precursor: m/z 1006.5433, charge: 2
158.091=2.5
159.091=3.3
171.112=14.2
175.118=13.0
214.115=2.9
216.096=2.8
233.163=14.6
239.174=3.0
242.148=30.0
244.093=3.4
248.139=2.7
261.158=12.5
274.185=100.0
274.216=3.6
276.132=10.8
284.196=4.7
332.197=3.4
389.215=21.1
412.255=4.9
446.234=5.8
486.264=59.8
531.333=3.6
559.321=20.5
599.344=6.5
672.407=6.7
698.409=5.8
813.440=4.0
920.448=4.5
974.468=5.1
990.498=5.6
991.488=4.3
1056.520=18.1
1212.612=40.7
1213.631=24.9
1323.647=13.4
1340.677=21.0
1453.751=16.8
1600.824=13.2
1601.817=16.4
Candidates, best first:
1. AVIQFIQGVNEDVIPDVR - 99%
Modified residues: none
Calculated mass: 2011.0738 Da
Explained intensity: 89%
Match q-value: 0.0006
Precursor neutral mass: 2011.072 Da
Residues whose order the peaks leave open: A1-V2, G8-V9, N10-E11
Annotated peaks:
158.091: y1-NH3
171.112: b2
175.118: y1
214.115: internal-VN
216.096: internal-NE-CO
233.163: internal-FI-CO
242.148: internal-IQ
244.093: internal-NE
248.139: internal-QF-CO
261.158: internal-FI
274.185: y2
276.132: internal-QF
284.196: b3
389.215: y3
412.255: b4
446.234: internal-FIQG
486.264: y4
559.321: b5
599.344: y5
672.407: b6
698.409: y6
813.440: y7
1056.520: y9
1212.612: y11
1323.647: y12-NH3
1340.677: y12
1453.751: y13
1600.824: y14
1601.817: y14 13C

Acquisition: Proteins were subjected to digestion with trypsin. The mass spectrometer was Q Exactive.